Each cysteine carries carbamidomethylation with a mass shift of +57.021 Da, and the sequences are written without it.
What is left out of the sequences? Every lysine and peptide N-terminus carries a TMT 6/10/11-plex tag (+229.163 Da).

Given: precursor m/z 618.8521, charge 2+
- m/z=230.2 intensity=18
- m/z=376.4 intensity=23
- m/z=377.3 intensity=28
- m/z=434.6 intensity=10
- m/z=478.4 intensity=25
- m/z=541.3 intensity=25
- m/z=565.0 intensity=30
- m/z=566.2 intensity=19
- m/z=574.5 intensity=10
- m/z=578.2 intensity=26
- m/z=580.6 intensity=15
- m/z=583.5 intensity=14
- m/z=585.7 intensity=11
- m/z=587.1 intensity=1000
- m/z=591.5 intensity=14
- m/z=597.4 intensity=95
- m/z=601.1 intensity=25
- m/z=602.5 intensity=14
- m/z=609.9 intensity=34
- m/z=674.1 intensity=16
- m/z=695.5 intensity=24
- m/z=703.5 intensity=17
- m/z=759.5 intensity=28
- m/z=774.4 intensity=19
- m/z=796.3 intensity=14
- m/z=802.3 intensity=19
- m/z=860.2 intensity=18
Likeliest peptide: FTPGAVM(+15.99)LR, fairly high
Mods: oxidation on M7
Formula: C53[13C]4H94N13[15N]O14S
Theoretical neutral mass: 1235.6899 Da
Error: -0.2 ppm
Matched intensity: 8%
Cleavages seen: 3 of 8
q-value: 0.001
From protein: Zinc finger CCCH domain-containing protein 13 (ZC3H13, Q5T200)
Location: 1521-1529
Fragment ions: 377.3 is b1, 478.4 is b2, 609.9 is precursor-H2O++, 703.5 is b5, 759.5 is y7

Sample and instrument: Sample organism: Homo sapiens. Cells and islets lysed, FASP digestion, TMT 11-plex labelling, offline basic pH reversed-phase fractionation into 12 fractions; nanoLC (Accucore C18, 2.5 h gradient) on Orbitrap Fusion with multi-notch SPS-MS3 quantification. The sample: run type: fraction series; material: hiPSC-derived pancreatic endocrine cells and adult pancreatic islets (mixed in TMT pool); extract: basic pH reversed-phase peptide fraction. Protease: trypsin. Tandem mass spectra were obtained on Orbitrap Fusion by means of CID fragmentation. The fragment scans are low resolution (about ±0.5 m/z).